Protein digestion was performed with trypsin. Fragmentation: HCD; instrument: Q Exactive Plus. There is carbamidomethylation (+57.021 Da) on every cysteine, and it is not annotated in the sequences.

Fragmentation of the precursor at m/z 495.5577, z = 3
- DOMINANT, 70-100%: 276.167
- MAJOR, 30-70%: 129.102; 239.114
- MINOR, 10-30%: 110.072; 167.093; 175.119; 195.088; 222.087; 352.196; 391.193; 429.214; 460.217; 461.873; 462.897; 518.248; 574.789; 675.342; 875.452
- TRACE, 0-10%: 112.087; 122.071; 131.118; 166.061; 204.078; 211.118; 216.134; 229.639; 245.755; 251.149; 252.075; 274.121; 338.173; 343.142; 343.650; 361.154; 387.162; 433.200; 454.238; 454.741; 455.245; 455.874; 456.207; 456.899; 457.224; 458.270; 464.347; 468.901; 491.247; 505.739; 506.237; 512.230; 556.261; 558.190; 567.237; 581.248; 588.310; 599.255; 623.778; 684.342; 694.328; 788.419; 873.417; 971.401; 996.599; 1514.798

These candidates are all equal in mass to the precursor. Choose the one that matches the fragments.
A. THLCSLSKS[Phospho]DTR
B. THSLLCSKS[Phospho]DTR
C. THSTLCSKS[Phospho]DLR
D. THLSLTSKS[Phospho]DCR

(A)

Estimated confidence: high
Fragment assignments: 175.119 (y1), 276.167 (y2), 391.193 (y3), 558.190 (y4), 343.650 (y5 2+), 387.162 (y6 2+), 567.237 (y9 2+), 623.778 (y10 2+), 461.873 (y11 3+), 239.114 (b2), 352.196 (b3), 512.230 (b4), 599.255 (b5), 460.217 (y4-H3PO4), 588.310 (y5-H3PO4), 675.342 (y6-H3PO4), 338.173 (y6-H3PO4 2+), 788.419 (y7-H3PO4), 875.452 (y8-H3PO4), 518.248 (y9-H3PO4 2+), 574.789 (y10-H3PO4 2+), 581.248 (b5-H2O), 694.328 (b6-H2O), 556.261 (b10-H3PO4 2+), 211.118 (a2), 462.897 (prec-H3PO4 3+), 216.134 (int. SK), 251.149 (int. HL), 274.121 (int. LC), 343.142 (int. LCS-H2O), 361.154 (int. LCS), 110.072 (imm(H)), 112.087 (imm(R-NH3))